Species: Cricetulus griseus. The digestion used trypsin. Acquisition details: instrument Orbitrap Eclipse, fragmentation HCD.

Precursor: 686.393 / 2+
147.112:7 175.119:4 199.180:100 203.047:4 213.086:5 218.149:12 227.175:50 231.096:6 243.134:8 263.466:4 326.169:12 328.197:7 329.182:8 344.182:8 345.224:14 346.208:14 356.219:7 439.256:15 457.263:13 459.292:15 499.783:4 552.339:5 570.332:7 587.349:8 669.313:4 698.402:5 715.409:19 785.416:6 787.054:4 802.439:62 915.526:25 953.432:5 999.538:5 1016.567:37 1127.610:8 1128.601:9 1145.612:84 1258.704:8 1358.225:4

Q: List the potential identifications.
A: IIETLSQQLQAK
Certainty: 0.99

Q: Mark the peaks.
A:
147.112,y1
199.180,a2
213.086,int(ET-18)
218.149,y2
227.175,b2
231.096,int(ET)
243.134,int(IE)
326.169,int(IET-18)
328.197,y3-18
329.182,y3-17
344.182,int(IET)
346.208,y3
356.219,b3
439.256,b4-18
457.263,b4
459.292,y4
499.783,y9-18^2
552.339,b5-18
587.349,y5
715.409,y6
785.416,y7-17
802.439,y7
915.526,y8
999.538,y9-17
1016.567,y9
1127.610,y10-18
1145.612,y10
1258.704,y11

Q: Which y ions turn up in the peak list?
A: y1, y2, y3, y4, y5, y6, y7, y8, y9, y10 and y11.

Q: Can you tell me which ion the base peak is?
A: The m/z 199.180 peak is a2, meaning the first 2 residues (II), charge 1+, minus CO.

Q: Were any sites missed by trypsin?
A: It has none.

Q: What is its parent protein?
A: Prefoldin subunit 2 (H671_5g13754, A0A061I4J0), residues 184 to 195 (shared; other genes: 3).